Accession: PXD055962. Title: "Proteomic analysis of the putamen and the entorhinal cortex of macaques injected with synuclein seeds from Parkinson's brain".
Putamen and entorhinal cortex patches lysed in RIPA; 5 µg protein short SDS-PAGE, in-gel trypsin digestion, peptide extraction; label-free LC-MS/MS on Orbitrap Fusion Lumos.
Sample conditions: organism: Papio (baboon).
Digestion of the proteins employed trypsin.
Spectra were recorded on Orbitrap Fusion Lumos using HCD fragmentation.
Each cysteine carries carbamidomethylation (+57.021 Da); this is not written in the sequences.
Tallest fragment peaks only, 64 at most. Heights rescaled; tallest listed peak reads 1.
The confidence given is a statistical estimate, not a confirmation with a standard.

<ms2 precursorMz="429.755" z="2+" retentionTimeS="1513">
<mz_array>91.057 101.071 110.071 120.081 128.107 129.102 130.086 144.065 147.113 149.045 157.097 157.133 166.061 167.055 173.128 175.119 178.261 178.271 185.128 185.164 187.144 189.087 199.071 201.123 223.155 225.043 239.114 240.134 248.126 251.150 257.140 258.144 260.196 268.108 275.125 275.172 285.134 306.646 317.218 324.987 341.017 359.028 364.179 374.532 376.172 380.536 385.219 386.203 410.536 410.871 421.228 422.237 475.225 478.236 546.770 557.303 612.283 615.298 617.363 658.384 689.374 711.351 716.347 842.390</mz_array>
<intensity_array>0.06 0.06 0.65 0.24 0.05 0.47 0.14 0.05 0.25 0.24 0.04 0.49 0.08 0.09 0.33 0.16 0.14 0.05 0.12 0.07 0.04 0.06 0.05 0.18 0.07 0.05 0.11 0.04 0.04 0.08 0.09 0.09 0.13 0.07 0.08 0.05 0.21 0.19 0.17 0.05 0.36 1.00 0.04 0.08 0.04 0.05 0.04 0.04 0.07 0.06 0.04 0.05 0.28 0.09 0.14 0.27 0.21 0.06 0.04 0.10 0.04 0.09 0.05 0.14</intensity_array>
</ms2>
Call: SLALQAQK (probable)
Mods: none
Molecular formula: C37H67N11O12
Monoisotopic mass: 857.4971 Da
Matched intensity: 19%
Bond coverage: 3 of 7
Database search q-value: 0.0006
Precursor neutral mass: 857.495 Da
Peaks accounted for: 101.071 Q immonium | 129.102 y1-H2O | 130.086 y1-NH3 | 147.113 y1 | 173.128 a2 | 201.123 b2 | 258.144 y2-NH3 | 275.172 y2 | 658.384 y6
Apparently also in the isolation window: ALVTTHHLMVHGNER/4 at m/z 429.48, with 175.119 y1 | 185.128 b2 | 475.225 y4 | 612.283 y5 | 711.351 y6 | 842.390 y7